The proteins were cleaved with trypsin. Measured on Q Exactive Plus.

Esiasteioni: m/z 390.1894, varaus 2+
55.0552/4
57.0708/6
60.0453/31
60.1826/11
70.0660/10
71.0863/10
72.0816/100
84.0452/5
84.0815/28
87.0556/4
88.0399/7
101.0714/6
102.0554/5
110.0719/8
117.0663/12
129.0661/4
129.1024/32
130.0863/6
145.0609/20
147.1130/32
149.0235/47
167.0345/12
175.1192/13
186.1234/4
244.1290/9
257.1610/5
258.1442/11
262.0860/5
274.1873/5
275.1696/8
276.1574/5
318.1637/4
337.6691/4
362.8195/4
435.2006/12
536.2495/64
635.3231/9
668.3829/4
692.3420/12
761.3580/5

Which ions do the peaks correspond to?
a1 = 60.0453, imm(V) = 72.0816, imm(Q-17) = 84.0452, imm(K-17) = 84.0815, imm(Q) = 101.0714, a2 = 117.0663, y1-18 = 129.1024, y1-17 = 130.0863, b2 = 145.0609, y1 = 147.1130, b3 = 244.1290, y2-18 = 257.1610, y2-17 = 258.1442, internal-TC(cam) = 262.0860, y2 = 275.1696, y5^2+ = 318.1637, y6-18^2+ = 337.6691, y3 = 435.2006, y4 = 536.2495, y5 = 635.3231, y6 = 692.3420

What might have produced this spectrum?
SGVTC(cam)QK, 99%

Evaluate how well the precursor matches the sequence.
The calculated m/z is 390.1894, so the error is -0.1 ppm.